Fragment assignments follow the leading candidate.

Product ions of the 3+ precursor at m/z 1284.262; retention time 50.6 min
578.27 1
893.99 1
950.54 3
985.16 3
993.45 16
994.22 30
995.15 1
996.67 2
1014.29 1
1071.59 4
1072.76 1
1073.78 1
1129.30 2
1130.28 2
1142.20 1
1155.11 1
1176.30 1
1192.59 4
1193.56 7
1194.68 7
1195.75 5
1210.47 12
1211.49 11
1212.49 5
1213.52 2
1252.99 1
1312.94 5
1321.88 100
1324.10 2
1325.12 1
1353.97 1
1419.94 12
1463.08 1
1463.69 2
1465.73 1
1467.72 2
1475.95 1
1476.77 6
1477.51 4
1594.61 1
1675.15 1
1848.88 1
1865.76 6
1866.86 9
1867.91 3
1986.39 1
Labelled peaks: {"950.54": "y7", "993.45": "y17^2+", "1071.59": "y19^2+ +GV", "1210.47": "b10", "1594.61": "b14", "1865.76": "b17 +DGV", "1192.59": "b10-H2O", "1211.49": "b10 13C"}
Peptide call: C[Carbamidomethyl]WSSDTYNPVPGVMDGVPSANNYQGGFGTTLMAK[TMT6plex]
Confidence: 90%
Could also be: none close
Chemical formula: C165[13C]4H253N42[15N]O54S3; Explained intensity: 20%; Backbone bonds with an ion: 5 of 33; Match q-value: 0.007; Taxon: Homo sapiens; Neutral mass: 3849.764 Da; Order not shown by the fragments: C1-V10, P11-M14, G16-V17, P18-F27, G28-K34

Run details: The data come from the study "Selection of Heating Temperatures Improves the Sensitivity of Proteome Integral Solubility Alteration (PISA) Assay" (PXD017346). The sample under study is from Homo sapiens. The sample: material: cell line lysate. Proteins were subjected to digestion with trypsin. The mass spectrometer used was Orbitrap Fusion, with CID as the fragmentation method. Low-resolution MS/MS; allow 0.5 m/z on fragment masses.